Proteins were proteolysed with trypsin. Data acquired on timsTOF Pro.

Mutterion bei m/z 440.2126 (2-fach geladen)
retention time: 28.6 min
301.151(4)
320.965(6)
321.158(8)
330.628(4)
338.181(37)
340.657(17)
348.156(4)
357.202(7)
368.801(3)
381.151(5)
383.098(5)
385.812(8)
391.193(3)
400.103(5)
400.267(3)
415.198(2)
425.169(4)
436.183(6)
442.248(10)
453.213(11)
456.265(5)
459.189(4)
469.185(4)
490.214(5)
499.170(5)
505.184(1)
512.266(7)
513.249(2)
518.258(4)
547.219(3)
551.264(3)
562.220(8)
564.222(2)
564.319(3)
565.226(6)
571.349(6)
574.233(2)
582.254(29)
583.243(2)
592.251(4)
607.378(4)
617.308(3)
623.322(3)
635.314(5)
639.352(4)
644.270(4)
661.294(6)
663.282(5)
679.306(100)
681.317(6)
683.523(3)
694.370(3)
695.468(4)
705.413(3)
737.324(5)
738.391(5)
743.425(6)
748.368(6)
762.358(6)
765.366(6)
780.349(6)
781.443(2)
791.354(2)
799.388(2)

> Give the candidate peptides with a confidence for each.
VTPEDYR
Assignment confidence: 99%

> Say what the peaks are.
321.158	y2-NH3
338.181	y2
436.183	y3-NH3
453.213	y3
565.226	y4-NH3
582.254	y4
661.294	y5-H2O
679.306	y5
780.349	y6

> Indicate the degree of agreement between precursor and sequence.
Theory gives m/z 440.2140; the error is then -3.1 ppm.

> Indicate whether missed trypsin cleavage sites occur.
No.